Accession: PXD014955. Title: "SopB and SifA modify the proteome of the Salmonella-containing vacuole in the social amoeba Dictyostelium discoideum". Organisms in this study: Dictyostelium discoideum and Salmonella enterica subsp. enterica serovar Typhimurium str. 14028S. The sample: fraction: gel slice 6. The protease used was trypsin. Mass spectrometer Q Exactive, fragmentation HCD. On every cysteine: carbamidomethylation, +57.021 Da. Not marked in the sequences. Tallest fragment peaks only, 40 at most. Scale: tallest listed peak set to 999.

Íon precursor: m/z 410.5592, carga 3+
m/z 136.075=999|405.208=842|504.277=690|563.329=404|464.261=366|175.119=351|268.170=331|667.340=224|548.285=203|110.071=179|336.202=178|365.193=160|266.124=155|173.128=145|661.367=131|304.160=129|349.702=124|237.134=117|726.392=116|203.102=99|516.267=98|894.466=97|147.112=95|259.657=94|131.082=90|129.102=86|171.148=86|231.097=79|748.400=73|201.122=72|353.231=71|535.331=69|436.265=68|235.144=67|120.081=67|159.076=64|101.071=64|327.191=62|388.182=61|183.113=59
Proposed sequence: VVHQVYVTER 99%
Elemental formula: C55H88N16O16
Mass error: -0.5 ppm
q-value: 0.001
Protein's organism: Dictyostelium discoideum
Order not shown by the fragments: none
Matched peaks: 101.071 is Imm-Q, 110.071 is Imm-H, 136.075 is Imm-Y, 171.148 is a2+, 173.128 is internal VT-CO, 175.119 is y1+, 183.113 is internal VT-H2O, 201.122 is internal VT, 203.102 is internal TE-CO, 231.097 is internal TE, 237.134 is internal VH, 266.124 is internal HQ, 304.160 is y2+, 336.202 is b3+, 365.193 is internal VHQ, 388.182 is y3-NH3+, 405.208 is y3+, 436.265 is a4+, 464.261 is b4+, 504.277 is y4+, 516.267 is y8++, 535.331 is a5+, 563.329 is b5+, 667.340 is y5+, 726.392 is b6+, 748.400 is y6-H2O+, 894.466 is y7+